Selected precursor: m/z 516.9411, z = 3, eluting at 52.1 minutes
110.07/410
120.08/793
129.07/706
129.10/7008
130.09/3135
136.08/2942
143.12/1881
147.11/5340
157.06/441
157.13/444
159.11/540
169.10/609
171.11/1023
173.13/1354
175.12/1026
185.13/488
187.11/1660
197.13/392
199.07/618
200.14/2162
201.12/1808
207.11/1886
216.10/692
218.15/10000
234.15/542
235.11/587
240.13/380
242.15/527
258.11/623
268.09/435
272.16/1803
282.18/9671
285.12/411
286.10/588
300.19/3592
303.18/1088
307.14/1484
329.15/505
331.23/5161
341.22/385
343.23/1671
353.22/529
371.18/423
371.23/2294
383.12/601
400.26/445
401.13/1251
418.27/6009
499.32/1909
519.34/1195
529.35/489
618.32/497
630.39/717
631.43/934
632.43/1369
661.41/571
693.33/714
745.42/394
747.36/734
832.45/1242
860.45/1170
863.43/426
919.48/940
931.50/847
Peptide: AYASPAKLESIDGAR
Match probability: 0.90
PTMs: none | Formula: C67H109N19O23 | Theoretical neutral mass: 1547.7944 Da | Matched intensity: 10% | From protein: Glutamine amidotransferase-like class 1 domain-containing protein 1 (Gatd1, Q8BFQ8) | Species: Mus musculus | Residues whose order the peaks leave open: A1-Y2, A3-K7, S10-D12, G13-A14
Peaks accounted for:
175.12 → y1
303.18 → y3
618.32 → y6
747.36 → y7
860.45 → y8
235.11 → b2
207.11 → a2
136.08 → imm(Y)

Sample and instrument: The sample under study is from Mus musculus. Experimental condition: strain: C57BL/6J; material: isolated lung alveolar type 2 cells; genotype: wild type (WT/CreERT). The protease used was trypsin. Mass spectrometer Q Exactive HF, fragmentation HCD.